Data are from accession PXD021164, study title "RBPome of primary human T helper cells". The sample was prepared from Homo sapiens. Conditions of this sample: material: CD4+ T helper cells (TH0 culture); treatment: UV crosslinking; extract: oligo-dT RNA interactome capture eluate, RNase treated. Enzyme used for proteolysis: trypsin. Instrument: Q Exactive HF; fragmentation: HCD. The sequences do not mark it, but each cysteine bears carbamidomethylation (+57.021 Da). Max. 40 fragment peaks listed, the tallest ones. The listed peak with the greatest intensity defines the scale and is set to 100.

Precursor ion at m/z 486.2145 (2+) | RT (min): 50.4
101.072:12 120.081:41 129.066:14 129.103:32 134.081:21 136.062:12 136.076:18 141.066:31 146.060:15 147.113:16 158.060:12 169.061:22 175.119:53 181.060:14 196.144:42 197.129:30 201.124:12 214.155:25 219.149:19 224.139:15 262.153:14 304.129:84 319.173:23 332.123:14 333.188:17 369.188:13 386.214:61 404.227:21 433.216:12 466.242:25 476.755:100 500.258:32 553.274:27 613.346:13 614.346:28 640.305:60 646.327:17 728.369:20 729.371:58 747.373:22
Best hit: D[Dehydrated]AYSSFGSR (0.90)
Elemental formula: C42H58N12O15; Calculated monoisotopic mass: 970.4145 Da; Precursor error: -0.0 ppm; Explained intensity: 37%; Bond coverage: 7 of 8; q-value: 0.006; Observed mass: 970.414 Da
Assigned peaks:
- F immonium, 120.08
- Y immonium, 136.08
- a2, 141.07
- b2, 169.06
- y1, 175.12
- y2, 262.15
- a3, 304.13
- y3, 319.17
- b3, 332.12
- y4, 466.24
- y5, 553.27
- y6, 640.31